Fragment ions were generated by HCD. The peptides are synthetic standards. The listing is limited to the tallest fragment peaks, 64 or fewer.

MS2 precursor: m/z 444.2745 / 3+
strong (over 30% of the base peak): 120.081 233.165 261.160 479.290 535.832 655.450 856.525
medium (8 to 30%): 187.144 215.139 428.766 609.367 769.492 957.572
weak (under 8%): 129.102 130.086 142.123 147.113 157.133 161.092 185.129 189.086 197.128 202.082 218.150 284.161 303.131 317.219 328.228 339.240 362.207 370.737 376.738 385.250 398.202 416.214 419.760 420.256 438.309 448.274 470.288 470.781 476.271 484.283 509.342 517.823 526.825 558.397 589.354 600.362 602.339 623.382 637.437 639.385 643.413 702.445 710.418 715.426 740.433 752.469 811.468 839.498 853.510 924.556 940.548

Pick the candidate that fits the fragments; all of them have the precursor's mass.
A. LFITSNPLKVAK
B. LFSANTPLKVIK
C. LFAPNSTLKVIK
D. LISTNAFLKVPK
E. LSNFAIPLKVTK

A, namely LFITSNPLKVAK.

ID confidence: confident
Interpreted peaks: 120.08 = imm(F), 129.10 = y_1-H2O, 130.09 = y_1-NH3, 147.11 = y_1, 161.09 = TS-CO internal, 187.14 = IT-CO internal, 189.09 = TS internal, 197.13 = IT-H2O internal, 202.08 = SN internal, 215.14 = IT internal, 218.15 = y_2, 233.17 = a_2, 261.16 = b_2, 303.13 = TSN internal, 317.22 = y_3, 328.23 = y_6(2+), 339.24 = PLK internal, 362.21 = FIT internal, 376.74 = y_7-NH3(2+), 385.25 = y_7(2+), 416.21 = ITSN internal, 419.76 = y_8-H2O(2+), 420.26 = y_8-NH3(2+), 428.77 = y_8(2+), 438.31 = PLKV internal, 470.29 = y_9-H2O(2+), 470.78 = y_9-NH3(2+), 479.29 = y_9(2+), 509.34 = PLKVA internal, 526.83 = y_10-H2O(2+), 535.83 = y_10(2+), 558.40 = y_5, 600.36 = y_11-H2O(2+), 609.37 = y_11(2+), 655.45 = y_6, 752.47 = y_7-NH3, 769.49 = y_7, 839.50 = y_8-NH3, 856.53 = y_8, 940.55 = y_9-NH3, 957.57 = y_9